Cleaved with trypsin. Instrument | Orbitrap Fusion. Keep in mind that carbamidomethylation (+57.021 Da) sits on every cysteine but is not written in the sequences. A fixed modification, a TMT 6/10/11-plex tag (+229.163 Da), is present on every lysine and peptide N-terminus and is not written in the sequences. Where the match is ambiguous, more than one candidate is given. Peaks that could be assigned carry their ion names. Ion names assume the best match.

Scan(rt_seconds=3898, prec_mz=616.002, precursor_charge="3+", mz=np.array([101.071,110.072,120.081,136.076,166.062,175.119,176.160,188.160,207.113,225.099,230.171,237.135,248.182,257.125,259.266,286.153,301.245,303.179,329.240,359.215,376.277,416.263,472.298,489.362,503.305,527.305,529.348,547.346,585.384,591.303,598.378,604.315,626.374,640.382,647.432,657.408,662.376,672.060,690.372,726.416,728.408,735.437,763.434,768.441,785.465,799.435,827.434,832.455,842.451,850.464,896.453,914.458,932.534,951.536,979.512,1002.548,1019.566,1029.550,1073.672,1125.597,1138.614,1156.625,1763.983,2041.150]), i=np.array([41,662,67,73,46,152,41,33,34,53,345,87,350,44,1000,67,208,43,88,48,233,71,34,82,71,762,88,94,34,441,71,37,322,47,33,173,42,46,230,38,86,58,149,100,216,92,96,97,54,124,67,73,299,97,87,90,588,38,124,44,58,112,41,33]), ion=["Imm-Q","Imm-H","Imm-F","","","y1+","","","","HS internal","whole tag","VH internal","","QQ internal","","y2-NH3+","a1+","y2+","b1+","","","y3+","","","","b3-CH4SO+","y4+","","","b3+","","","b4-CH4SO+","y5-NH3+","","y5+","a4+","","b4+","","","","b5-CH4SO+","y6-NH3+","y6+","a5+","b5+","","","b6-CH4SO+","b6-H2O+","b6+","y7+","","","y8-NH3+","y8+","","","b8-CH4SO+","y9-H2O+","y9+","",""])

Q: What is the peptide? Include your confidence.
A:
  VM[+15.9949]DVHSFQQLLQR	0.99

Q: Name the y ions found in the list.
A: y1, y2, y3, y4, y5, y6, y7, y8 and y9.

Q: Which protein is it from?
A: Ribosomal RNA small subunit methyltransferase E (rsmE, P54461), residues 151 to 163.

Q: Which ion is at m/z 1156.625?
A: m/z 1156.625, ion y9+, the last 9 residues (HSFQQLLQR), charge 1+.